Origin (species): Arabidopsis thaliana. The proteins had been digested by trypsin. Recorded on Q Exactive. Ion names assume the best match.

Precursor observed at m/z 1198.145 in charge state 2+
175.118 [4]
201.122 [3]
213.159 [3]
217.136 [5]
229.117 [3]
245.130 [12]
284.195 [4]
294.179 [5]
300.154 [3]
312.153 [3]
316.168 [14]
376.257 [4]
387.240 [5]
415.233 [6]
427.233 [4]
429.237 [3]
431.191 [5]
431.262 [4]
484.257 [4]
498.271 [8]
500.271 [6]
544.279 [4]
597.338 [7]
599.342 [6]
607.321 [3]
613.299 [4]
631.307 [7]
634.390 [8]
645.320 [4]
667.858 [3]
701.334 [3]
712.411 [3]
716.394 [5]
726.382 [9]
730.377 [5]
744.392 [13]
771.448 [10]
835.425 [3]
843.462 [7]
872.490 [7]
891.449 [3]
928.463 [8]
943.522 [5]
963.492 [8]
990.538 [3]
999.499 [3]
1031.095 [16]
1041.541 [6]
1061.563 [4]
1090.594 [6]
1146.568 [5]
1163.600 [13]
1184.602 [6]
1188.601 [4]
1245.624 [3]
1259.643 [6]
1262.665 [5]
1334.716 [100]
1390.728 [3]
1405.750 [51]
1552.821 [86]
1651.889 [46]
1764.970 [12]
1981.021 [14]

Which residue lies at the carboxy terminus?
That is lysine (K).

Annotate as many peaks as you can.
y12 1334.716
y14 1552.821
y13 1405.750
y15 1651.889
b3 316.168
y18 1981.021
b7 744.392
y16 1764.970
b2 245.130
y7 771.448
b7-H2O 726.382
y6 634.390
b6 631.307
b8 843.462
y8 872.490
b4 415.233
y10 1090.594
a2 217.136
y9 943.522
a7 716.394
y2 294.179
int MAVE 431.191
a4 387.240
int GIL 284.195
b6-H2O 613.299
b10 1061.563
int LVFA 431.262
b5 544.279
y12++ 667.858
b9 990.538
int LV 213.159
int AVE 300.154
int PFFATH 701.334
int VE 229.117
int SL 201.122

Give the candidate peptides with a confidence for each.
LMAVESLVFAPFFATHGGILFK 99%

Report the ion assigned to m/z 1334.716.
The m/z 1334.716 peak is y12, meaning the last 12 residues (PFFATHGGILFK), charge 1+.